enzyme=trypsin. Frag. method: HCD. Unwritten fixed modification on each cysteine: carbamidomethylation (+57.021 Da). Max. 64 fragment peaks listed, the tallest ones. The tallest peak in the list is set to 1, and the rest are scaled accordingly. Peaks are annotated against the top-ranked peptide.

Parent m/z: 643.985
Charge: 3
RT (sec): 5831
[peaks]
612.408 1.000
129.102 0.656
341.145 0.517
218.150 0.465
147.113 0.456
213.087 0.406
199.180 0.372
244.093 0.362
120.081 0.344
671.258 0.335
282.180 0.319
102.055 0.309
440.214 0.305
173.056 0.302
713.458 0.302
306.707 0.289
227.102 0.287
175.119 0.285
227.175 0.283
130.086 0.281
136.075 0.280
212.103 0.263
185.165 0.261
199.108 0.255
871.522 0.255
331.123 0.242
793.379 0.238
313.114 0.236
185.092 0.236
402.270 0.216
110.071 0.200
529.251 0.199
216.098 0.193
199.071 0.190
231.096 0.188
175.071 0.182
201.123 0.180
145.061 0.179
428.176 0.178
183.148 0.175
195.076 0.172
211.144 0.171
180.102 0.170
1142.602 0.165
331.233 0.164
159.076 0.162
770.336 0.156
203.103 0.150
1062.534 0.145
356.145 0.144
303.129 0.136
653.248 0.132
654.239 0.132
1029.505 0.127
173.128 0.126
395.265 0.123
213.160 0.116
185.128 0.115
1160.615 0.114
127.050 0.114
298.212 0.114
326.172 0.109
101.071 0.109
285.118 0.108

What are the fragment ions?
147.113 is y1 +K, 218.150 is y2 +A, 331.233 is y3 +I, 402.270 is y4 +A, 612.408 is y6 +PL, 306.707 is y6++, 713.458 is y7 +T, 871.522 is y9 +GT, 1160.615 is y12 +SSD, 173.056 is b2 +N[Deamidated]G, 244.093 is b3 +A, 331.123 is b4 +S, 428.176 is b5 +P, 671.258 is b7 +NE, 770.336 is b8 +V, 129.102 is y1-H2O, 130.086 is y1-NH3, 201.123 is y2-NH3, 1142.602 is y12-H2O, 313.114 is b4-H2O, 653.248 is b7-H2O, 654.239 is b7-NH3, 145.061 is a2, 216.098 is a3, 303.129 is a4, 159.076 is AS internal, 175.071 is SS internal, 183.148 is PL-CO internal, 185.092 is SP internal, 185.128 is LA internal, 199.108 is TP internal, 203.103 is TT internal, 211.144 is PL internal, 212.103 is PN internal, 282.180 is PLA internal, 298.212 is LAI internal, 341.145 is PNE internal, 395.265 is PLAI internal, 440.214 is PNEV internal, 102.055 is immonium E

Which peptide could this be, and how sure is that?
N[Deamidated]GASPNEVSSDGTTPLAIAK
Chance of being right: 0.99

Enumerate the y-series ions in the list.
y1, y2, y3, y4, y6, y7, y9 and y12.